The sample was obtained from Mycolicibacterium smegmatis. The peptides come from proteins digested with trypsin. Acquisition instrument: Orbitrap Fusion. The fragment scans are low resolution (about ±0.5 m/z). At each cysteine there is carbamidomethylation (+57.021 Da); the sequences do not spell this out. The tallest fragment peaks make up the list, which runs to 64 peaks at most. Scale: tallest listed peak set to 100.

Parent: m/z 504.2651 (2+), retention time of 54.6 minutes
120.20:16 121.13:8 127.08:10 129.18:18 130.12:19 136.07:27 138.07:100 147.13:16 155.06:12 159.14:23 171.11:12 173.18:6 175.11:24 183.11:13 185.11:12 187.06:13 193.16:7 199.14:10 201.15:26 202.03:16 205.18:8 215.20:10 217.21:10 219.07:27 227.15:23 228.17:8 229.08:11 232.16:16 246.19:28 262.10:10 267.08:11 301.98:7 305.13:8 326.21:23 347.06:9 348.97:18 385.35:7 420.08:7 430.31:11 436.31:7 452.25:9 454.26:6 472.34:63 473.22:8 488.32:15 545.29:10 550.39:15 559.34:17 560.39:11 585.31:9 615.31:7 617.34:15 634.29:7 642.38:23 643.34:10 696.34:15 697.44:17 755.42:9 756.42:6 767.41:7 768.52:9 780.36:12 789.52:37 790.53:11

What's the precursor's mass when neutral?
The expression (m/z − 1.00728) × 2 evaluates to 1006.516 Da.

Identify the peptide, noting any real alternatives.
AM(+15.99)FGLPEVK (0.99)

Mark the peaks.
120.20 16 imm(F)
121.13 8 ?
127.08 10 ?
129.18 18 ?
130.12 19 y1-17
136.07 27 ?
138.07 100 ?
147.13 16 y1
155.06 12 ?
159.14 23 ?
171.11 12 ?
173.18 6 ?
175.11 24 ?
183.11 13 ?
185.11 12 ?
187.06 13 ?
193.16 7 ?
199.14 10 ?
201.15 26 b2-18
202.03 16 ?
205.18 8 ?
215.20 10 ?
217.21 10 ?
219.07 27 b2
227.15 23 ?
228.17 8 ?
229.08 11 ?
232.16 16 ?
246.19 28 y2
262.10 10 ?
267.08 11 ?
301.98 7 ?
305.13 8 ?
326.21 23 ?
347.06 9 ?
348.97 18 ?
385.35 7 ?
420.08 7 ?
430.31 11 ?
436.31 7 ?
452.25 9 ?
454.26 6 y4-18
472.34 63 y4
473.22 8 y4 iso1
488.32 15 ?
545.29 10 ?
550.39 15 ?
559.34 17 ?
560.39 11 ?
585.31 9 y5
615.31 7 b6-18
617.34 15 ?
634.29 7 ?
642.38 23 y6
643.34 10 y6 iso1
696.34 15 ?
697.44 17 ?
755.42 9 ?
756.42 6 ?
767.41 7 ?
768.52 9 ?
780.36 12 ?
789.52 37 y7
790.53 11 y7 iso1

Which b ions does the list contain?
b2.

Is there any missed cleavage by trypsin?
There are none.

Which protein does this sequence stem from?
Probable enoyl-CoA hydratase EchA17 (MSMEI_5063, I7G713), residues 144 to 152; it is shared, with other genes numbering 1.